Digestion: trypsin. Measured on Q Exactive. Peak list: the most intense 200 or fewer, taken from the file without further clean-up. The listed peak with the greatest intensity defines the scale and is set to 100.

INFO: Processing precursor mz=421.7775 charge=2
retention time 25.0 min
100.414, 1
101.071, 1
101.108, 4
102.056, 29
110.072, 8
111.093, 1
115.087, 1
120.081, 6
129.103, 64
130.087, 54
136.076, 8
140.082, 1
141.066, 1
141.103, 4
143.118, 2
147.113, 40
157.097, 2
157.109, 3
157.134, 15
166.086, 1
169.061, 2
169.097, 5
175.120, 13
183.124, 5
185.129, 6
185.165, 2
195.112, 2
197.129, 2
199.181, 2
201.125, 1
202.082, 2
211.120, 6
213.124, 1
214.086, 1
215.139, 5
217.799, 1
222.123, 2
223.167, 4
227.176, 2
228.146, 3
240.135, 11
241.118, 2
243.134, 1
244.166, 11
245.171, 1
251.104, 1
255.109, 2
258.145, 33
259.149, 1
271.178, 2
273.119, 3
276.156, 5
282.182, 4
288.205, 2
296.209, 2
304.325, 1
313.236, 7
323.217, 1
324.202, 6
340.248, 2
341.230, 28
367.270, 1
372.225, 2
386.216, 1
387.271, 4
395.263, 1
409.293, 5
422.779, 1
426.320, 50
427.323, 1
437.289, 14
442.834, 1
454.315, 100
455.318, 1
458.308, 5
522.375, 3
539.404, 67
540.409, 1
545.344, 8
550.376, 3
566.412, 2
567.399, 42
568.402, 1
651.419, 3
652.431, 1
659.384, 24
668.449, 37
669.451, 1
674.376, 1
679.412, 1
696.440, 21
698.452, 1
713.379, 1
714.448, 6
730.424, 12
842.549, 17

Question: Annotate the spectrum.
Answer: 147.11 (y1+), 276.16 (y2+), 228.15 (b2+), 341.23 (b3+), 454.32 (b4+), 567.40 (b5+), 696.44 (b6+), 129.10 (y1-H2O+), 130.09 (y1-NH3+), 258.15 (y2-H2O+), 211.12 (b2-NH3+), 323.22 (b3-H2O+), 324.20 (b3-NH3+), 437.29 (b4-NH3+), 550.38 (b5-NH3+), 679.41 (b6-NH3+), 313.24 (a3+), 426.32 (a4+), 539.40 (a5+), 668.45 (a6+), 842.55 (p+), 199.18 (internal LL-CO), 215.14 (internal IE-CO), 227.18 (internal LL), 243.13 (internal IE), 101.11 (immonium K), 102.06 (immonium E), 259.15 (y2-H2O+ 13C), 427.32 (a4+ 13C), 455.32 (b4+ 13C), 540.41 (a5+ 13C), 568.40 (b5+ 13C), 669.45 (a6+ 13C)

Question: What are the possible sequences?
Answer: RALLIEK 99%
Probable co-eluting peptide: LANSAVIR, charge 2, m/z 422.26; its peaks: 175.12 (y1+), 185.13 (b2+), 288.21 (y2+), 387.27 (y3+), 458.31 (y4+), 545.34 (y5+), 659.38 (y6+), 730.42 (y7+)